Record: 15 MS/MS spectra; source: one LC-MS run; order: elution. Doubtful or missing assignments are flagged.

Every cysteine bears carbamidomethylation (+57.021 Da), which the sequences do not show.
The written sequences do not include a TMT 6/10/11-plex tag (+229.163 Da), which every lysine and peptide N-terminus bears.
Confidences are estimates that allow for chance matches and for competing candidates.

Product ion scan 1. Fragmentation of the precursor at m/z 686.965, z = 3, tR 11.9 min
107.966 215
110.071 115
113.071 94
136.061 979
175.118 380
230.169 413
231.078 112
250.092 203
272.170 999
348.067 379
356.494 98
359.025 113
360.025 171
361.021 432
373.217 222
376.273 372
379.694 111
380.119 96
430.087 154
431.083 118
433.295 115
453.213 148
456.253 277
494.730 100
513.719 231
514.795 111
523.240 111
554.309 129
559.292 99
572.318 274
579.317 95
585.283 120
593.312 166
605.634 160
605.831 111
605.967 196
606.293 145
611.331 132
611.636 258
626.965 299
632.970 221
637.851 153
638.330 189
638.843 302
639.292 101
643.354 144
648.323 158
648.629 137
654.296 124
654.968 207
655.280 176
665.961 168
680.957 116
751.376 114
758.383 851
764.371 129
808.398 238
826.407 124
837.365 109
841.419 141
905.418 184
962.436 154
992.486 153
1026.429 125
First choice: GPSTADM(+15.99)M(+15.99)TGGTHT(+79.97)TPR
Match probability: 0.75
Could also be: GPSTADM(+15.99)M(+15.99)TGGTHTT(+79.97)PR, probability 0.15
Same sequence; the site is what is uncertain.
Annotation, taking the likeliest candidate: imm. H 110.071 | y1 175.118 | whole tag 230.169 | y2 272.170 | y3 373.217 | T(+79.97)TP internal 380.119 | y4-98 456.253 | b4-18 554.309 | b4 572.318 | y5-98 593.312 | b5 643.354 | precursor-98^3 654.296 | precursor-18^3 680.957 | y7-98 751.376 | b6 758.383 | y8-98 808.398 | b7-64 841.419 | b7 905.418

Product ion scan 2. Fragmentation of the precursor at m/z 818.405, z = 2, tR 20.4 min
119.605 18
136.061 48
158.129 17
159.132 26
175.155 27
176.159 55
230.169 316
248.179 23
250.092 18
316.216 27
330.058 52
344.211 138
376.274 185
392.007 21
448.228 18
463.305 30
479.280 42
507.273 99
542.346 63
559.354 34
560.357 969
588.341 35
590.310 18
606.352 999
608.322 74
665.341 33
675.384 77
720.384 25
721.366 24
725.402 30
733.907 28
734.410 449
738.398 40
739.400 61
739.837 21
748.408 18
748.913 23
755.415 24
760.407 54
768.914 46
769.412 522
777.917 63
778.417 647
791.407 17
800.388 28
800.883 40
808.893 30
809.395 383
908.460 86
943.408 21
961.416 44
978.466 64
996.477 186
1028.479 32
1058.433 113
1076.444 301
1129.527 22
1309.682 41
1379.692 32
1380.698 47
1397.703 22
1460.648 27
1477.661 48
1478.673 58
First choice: GGYVS(+79.97)ETQEK
Match probability: 0.80
Could also be: GGYVSET(+79.97)QEK, probability 0.10
Same sequence; the site is what is uncertain.
Annotation, taking the likeliest candidate: whole tag 230.169 | a2 316.216 | b2 344.211 | y1 376.274 | a3 479.280 | b3 507.273 | precursor-98^2 769.412 | precursor-18^2 809.395 | y7 1129.527

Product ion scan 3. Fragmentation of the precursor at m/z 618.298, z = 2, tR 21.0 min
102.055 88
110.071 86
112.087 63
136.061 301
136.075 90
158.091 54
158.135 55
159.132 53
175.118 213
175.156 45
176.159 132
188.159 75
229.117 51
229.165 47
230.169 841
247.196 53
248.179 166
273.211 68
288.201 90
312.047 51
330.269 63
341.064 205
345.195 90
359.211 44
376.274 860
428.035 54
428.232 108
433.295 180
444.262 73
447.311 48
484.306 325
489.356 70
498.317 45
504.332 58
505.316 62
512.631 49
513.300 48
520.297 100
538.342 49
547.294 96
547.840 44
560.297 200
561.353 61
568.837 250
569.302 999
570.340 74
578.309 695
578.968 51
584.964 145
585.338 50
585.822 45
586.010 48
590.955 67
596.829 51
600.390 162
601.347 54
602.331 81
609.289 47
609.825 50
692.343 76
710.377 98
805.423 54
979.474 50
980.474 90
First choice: DT(+79.97)TYIGTR
Match probability: 0.95
Could also be: none close
Annotation: imm. R-17 112.087 | imm. Y 136.075 | y1-17 158.091 | y1 175.118 | whole tag 230.169 | b1 345.195 | b2-98 428.232 | precursor-98^2 569.302 | precursor-18^2 609.289 | b4-98 692.343 | y6 710.377 | b5-98 805.423

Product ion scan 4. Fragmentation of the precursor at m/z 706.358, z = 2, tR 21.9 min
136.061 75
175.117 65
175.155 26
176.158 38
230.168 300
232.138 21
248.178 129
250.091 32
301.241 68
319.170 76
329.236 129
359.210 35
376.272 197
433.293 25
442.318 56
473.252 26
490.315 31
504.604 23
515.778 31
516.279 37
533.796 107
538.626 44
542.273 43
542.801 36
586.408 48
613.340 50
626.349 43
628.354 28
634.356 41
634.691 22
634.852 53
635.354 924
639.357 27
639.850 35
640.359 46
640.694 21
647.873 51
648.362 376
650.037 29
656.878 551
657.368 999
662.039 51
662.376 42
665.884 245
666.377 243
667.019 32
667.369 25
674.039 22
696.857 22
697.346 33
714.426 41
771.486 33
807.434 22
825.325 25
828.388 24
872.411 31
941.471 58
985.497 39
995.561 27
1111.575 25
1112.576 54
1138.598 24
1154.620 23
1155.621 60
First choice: VIGSAGPTT(+79.97)SGR
Match probability: 0.50
Could also be: VIGSAGPT(+79.97)TSGR, probability 0.40
Same sequence; the site is what is uncertain.
Annotation, taking the likeliest candidate: y1 175.117 | whole tag 230.168 | y2 232.138 | a1 301.241 | y3 319.170 | b1 329.236 | b2 442.318 | precursor-98^2 657.368 | precursor-18^2 697.346 | b6 714.426 | y10-98 872.411 | y11-98 985.497 | b9-98 995.561

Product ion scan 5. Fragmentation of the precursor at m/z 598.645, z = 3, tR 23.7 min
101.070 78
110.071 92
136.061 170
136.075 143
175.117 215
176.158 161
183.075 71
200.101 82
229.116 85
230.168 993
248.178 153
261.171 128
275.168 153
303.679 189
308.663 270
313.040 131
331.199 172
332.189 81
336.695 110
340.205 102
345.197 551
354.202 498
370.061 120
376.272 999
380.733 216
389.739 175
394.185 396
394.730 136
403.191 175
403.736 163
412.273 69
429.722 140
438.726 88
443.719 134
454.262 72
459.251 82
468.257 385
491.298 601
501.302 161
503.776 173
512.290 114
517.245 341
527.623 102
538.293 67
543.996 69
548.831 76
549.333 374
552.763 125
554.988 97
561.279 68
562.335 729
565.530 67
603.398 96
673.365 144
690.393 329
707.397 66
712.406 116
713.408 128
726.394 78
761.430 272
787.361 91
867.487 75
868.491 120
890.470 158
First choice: IS(+79.97)HGTVEAQADK
Match probability: 0.99
Could also be: none close
Annotation: imm. Q 101.070 | imm. H 110.071 | AQ internal 200.101 | VE internal 229.116 | whole tag 230.168 | b3-98^2 275.168 | b4-98^2 303.679 | y4-18^2 336.695 | b5-98^2 354.202 | y1 376.272 | b5-18^2 394.185 | b5^2 403.191 | b6-98^2 403.736 | b2-98 412.273 | b6-18^2 443.719 | b7-98^2 468.257 | y2 491.298 | b8-98^2 503.776 | b7^2 517.245 | b3-98 549.333 | b8^2 552.763 | y3 562.335 | y4-17 673.365 | y4 690.393 | b5-98 707.397 | y5 761.430 | b5-18 787.361 | y6 890.470

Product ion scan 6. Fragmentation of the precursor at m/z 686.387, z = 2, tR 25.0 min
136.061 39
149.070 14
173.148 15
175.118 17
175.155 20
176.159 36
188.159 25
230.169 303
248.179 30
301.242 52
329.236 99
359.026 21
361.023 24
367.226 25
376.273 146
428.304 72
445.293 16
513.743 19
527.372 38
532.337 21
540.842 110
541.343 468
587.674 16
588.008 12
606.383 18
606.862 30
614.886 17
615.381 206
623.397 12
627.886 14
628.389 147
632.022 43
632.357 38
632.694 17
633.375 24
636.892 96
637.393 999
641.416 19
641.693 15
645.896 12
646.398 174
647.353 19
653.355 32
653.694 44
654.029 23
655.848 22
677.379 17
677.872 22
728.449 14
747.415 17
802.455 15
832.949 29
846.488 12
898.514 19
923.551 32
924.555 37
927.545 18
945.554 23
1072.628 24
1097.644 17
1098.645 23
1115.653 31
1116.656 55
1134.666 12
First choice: VVVNSTS(+79.97)K
Match probability: 0.80
Could also be: VVVNST(+79.97)SK, probability 0.15
Same sequence; the site is what is uncertain.
Annotation, taking the likeliest candidate: whole tag 230.169 | a1 301.242 | b1 329.236 | y1 376.273 | b2 428.304 | y2-98 445.293 | b3 527.372 | y4-98 633.375 | precursor-98^2 637.393 | b4 641.416 | precursor-18^2 677.379 | precursor-17^2 677.872 | b5 728.449 | y5-98 747.415 | y6-98 846.488 | b7-98 898.514 | y7-98 945.554

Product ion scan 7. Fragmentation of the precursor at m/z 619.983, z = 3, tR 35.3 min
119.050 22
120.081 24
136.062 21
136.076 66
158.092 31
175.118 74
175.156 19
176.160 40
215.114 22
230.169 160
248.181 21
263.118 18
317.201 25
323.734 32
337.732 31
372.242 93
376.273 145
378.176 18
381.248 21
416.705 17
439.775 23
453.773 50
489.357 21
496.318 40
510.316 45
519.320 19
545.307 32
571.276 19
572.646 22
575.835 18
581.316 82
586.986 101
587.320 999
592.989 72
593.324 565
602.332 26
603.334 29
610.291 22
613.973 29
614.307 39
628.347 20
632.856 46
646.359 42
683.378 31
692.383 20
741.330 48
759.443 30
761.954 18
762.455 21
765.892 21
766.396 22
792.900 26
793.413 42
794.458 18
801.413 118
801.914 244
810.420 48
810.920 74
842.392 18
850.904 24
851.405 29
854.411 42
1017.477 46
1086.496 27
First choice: SKS(+79.97)YLMNTYGR
Match probability: 0.98
Could also be: none close
Annotation: imm. Y 136.076 | y1-17 158.092 | y1 175.118 | y2-17 215.114 | whole tag 230.169 | b1 317.201 | b2^2 337.732 | b3-98^2 372.242 | y3-17 378.176 | b4-98^2 453.773 | b5-98^2 510.316 | b6-98^2 575.835 | precursor-98^3 587.320 | y5 610.291 | precursor-18^3 613.973 | precursor-17^3 614.307 | b7-98^2 632.856 | b8-98^2 683.378 | y6 741.330 | y7 854.411 | y8 1017.477 | y9-98 1086.496

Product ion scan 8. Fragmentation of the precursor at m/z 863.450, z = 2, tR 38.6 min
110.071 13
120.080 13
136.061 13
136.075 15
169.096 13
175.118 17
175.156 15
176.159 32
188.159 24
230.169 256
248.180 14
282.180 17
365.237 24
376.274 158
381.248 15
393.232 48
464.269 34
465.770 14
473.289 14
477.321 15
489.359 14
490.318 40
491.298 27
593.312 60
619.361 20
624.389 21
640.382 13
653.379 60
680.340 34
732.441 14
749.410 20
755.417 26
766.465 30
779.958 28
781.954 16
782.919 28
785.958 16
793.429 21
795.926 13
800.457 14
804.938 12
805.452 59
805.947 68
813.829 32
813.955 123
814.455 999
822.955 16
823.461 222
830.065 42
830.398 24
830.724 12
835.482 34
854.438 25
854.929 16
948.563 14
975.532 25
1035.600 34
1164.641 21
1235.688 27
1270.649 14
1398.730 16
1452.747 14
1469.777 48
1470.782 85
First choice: YAESLS(+79.97)IYNK
Match probability: 0.99
Could also be: none close
Annotation: imm. Y 136.075 | whole tag 230.169 | a1 365.237 | y1 376.274 | b1 393.232 | b2 464.269 | y2-17 473.289 | y2 490.318 | b3 593.312 | y3 653.379 | b4 680.340 | y4 766.465 | b5 793.429 | precursor-98^2 814.455 | y5-98 835.482 | precursor-18^2 854.438 | precursor-17^2 854.929 | y6-98 948.563 | b7-98 975.532 | y7-98 1035.600 | y8-98 1164.641 | y9-98 1235.688

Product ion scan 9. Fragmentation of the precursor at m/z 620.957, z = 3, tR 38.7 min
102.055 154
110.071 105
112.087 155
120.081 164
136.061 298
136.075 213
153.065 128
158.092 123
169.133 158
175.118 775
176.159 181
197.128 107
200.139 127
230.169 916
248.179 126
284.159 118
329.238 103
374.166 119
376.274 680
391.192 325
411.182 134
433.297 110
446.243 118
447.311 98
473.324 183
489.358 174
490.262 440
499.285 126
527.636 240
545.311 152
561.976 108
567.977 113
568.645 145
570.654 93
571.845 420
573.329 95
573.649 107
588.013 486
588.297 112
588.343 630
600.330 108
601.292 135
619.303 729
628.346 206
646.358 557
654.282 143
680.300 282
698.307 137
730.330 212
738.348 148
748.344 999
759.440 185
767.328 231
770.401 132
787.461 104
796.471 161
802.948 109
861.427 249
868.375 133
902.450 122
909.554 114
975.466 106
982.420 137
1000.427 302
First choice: T(+79.97)WTSTNIEEVTDR
Match probability: 0.98
Could also be: none close
Annotation: imm. E 102.055 | imm. R-17 112.087 | y1-17 158.092 | y1 175.118 | whole tag 230.169 | y3-17 374.166 | y3 391.192 | b1 411.182 | y4 490.262 | b2-98 499.285 | precursor-98^3 588.297 | b3-98 600.330 | y5-18 601.292 | y5 619.303 | b3-18 680.300 | b3 698.307 | y6-18 730.330 | y6 748.344 | b4-18 767.328 | y7 861.427 | b5-18 868.375 | b6-98 902.450 | y8 975.466 | b6-18 982.420 | b6 1000.427

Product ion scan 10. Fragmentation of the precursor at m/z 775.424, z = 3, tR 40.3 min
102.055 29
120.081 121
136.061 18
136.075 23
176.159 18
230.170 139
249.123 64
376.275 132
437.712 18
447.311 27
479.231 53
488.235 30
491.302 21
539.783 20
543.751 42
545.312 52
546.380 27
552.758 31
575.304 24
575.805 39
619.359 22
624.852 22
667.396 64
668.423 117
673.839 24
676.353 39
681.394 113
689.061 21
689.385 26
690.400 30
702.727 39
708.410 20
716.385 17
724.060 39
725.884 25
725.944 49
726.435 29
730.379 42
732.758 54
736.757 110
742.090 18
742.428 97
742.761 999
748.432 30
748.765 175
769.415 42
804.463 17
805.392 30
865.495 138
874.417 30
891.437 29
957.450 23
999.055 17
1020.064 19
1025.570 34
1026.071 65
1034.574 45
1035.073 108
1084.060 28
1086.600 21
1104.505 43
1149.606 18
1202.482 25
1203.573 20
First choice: GYGLS(+79.97)SDKLPTGYAK
Match probability: 0.70
Could also be: GYGLSS(+79.97)DKLPTGYAK, probability 0.30
Same sequence; the site is what is uncertain.
Annotation, taking the likeliest candidate: imm. Y 136.075 | whole tag 230.170 | y1 376.275 | y2 447.311 | b8-98^2 624.852 | y4 667.396 | y8^2 668.423 | b8^2 673.839 | b9-98^2 681.394 | b5-98 689.385 | b9^2 730.379 | precursor-98^3 742.761 | precursor-18^3 769.415 | y6 865.495 | b7-98 891.437

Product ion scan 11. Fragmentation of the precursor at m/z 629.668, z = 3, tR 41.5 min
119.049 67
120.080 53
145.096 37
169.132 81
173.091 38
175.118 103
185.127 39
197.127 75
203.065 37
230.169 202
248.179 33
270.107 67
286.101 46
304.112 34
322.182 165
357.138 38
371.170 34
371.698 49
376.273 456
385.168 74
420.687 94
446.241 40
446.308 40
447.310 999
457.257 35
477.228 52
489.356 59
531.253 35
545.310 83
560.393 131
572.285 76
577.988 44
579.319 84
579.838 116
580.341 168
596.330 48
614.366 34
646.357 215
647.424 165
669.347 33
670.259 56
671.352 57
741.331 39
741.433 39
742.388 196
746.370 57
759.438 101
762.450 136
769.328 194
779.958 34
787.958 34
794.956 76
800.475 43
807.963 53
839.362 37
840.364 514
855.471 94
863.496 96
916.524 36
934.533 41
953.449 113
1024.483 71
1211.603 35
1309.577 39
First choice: SAS(+79.97)DVALATDSIAK
Match probability: 0.75
Could also be: S(+79.97)ASDVALATDSIAK, probability 0.20
Same sequence; the site is what is uncertain.
Annotation, taking the likeliest candidate: AT-28 internal 145.096 | AT internal 173.091 | AL internal 185.127 | DS internal 203.065 | whole tag 230.169 | TDS-18 internal 286.101 | TDS internal 304.112 | y1 376.273 | y2 447.310 | b3-98 457.257 | y3 560.393 | b4-98 572.285 | y4 647.424 | b4 670.259 | b5-98 671.352 | a5 741.331 | b6-98 742.388 | y5 762.450 | b5 769.328 | b6 840.364 | b7-98 855.471 | y6 863.496 | y7-18 916.524 | y7 934.533 | b7 953.449 | b8 1024.483 | b11-18 1309.577

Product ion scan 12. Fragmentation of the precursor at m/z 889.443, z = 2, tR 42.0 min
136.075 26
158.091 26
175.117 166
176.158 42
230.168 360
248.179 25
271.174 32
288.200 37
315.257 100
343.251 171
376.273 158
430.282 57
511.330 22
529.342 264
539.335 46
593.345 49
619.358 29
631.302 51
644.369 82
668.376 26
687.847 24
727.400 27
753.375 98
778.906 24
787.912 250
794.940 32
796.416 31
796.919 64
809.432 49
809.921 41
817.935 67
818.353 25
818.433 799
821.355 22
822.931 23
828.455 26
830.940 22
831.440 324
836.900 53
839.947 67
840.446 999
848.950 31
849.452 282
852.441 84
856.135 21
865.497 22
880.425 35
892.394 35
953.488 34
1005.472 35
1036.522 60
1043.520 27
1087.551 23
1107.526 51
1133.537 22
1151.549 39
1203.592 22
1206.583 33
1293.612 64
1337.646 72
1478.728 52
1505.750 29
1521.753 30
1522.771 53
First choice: ISYCVTT(+79.97)DQILR
Match probability: 0.98
Could also be: none close
Annotation: imm. Y 136.075 | y1-17 158.091 | y1 175.117 | whole tag 230.168 | y2-17 271.174 | y2 288.200 | a1 315.257 | b1 343.251 | b2 430.282 | y4-18 511.330 | y4 529.342 | b3 593.345 | y5 644.369 | y6-98 727.400 | b4 753.375 | y7-98 828.455 | precursor-98^2 840.446 | b5 852.441 | precursor-18^2 880.425 | b6 953.488 | b7-98 1036.522 | y9-98 1087.551 | b8-98 1151.549 | y11-98 1337.646

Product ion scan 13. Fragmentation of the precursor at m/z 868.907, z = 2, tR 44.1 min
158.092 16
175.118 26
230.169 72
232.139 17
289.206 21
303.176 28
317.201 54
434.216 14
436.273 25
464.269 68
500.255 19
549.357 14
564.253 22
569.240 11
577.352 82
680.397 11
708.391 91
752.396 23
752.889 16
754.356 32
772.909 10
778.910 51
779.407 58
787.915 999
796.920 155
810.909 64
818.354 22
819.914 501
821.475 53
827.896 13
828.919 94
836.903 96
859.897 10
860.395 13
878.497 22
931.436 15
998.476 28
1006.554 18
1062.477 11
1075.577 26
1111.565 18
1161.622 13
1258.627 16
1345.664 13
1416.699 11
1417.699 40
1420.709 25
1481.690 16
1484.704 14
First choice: SFLMLGQS(+79.97)NM(+15.99)AGR
Match probability: 0.99
Could also be: none close
Annotation: y1-17 158.092 | y1 175.118 | whole tag 230.169 | y2 232.139 | a1 289.206 | y3 303.176 | b1 317.201 | a2 436.273 | b2 464.269 | y5-64 500.255 | a3 549.357 | y5 564.253 | b3 577.352 | a4 680.397 | b4 708.391 | y8-98 818.354 | precursor-98^2 819.914 | b5 821.475 | precursor-64^2 836.903 | precursor-18^2 859.897 | precursor-17^2 860.395 | b6 878.497 | y9-98 931.436 | b7 1006.554 | y10-98 1062.477 | b8-98 1075.577

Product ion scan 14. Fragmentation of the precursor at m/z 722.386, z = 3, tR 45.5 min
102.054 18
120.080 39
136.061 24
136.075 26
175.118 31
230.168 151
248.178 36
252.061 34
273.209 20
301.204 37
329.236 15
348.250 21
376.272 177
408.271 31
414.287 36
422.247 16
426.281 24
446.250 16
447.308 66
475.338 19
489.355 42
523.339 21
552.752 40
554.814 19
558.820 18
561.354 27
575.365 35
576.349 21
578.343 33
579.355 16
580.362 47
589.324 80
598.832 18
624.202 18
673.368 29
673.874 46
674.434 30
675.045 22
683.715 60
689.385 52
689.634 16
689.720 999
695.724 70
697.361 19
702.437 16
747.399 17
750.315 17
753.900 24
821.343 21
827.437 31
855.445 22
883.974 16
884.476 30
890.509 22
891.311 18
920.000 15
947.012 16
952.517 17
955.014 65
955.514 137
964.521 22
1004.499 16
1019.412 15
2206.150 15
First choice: AIFITDS(+79.97)RFTEQAK
Match probability: 0.95
Could also be: none close
Annotation: imm. E 102.054 | imm. F 120.080 | whole tag 230.168 | a1 273.209 | b1 301.204 | y1 376.272 | b2 414.287 | y2 447.308 | y7^2 554.814 | b3 561.354 | y3 575.365 | y8-98^2 589.324 | b4 674.434 | precursor-98^3 689.720 | y10-98^2 697.361 | y11-98^2 753.900 | y12-98^2 827.437 | y13-98^2 883.974 | y13-98^2 13C 884.476 | b6 890.509 | y6 952.517

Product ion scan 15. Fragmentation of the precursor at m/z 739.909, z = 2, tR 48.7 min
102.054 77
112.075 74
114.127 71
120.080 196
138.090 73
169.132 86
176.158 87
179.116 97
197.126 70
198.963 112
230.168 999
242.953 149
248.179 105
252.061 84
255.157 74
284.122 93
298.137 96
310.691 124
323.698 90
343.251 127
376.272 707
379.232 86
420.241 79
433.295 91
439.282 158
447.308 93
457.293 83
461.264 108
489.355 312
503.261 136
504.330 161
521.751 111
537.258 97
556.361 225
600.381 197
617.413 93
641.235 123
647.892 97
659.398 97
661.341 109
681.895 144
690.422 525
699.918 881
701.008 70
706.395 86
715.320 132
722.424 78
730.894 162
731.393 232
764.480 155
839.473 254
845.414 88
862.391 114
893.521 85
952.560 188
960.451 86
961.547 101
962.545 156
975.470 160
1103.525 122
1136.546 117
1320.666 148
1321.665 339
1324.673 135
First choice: LY(+79.97)EFIQK
Match probability: 0.99
Could also be: none close
Annotation: imm. E 102.054 | imm. F 120.080 | whole tag 230.168 | b1 343.251 | y1 376.272 | y2 504.330 | y3-17 600.381 | y3 617.413 | b3 715.320 | precursor-18^2 730.894 | precursor-17^2 731.393 | y4 764.480 | b4 862.391 | y5 893.521 | b5 975.470 | b6 1103.525 | y6 1136.546

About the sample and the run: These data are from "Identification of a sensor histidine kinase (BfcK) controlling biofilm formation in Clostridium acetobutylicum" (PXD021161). Sample source (organism): Clostridium acetobutylicum. Phosphoproteomic comparison of Clostridium acetobutylicum strains, including a histidine kinase (bfcK) disruptant that loses biofilm formation, grown in P2 medium. Cells were sampled at 12 h (exponential) and 36 h (solventogenesis) and analysed by TMT-labelled proteomics and phosphoproteomics. Cells ground in liquid nitrogen, lysed in urea, trypsin digested, TMT labelled, high-pH reverse-phase fractionation, IMAC phosphopeptide enrichment, LC-MS/MS on Q Exactive. Experimental condition: medium: P2 fermentation medium. Protein cleavage by trypsin. Measured on Q Exactive (HCD).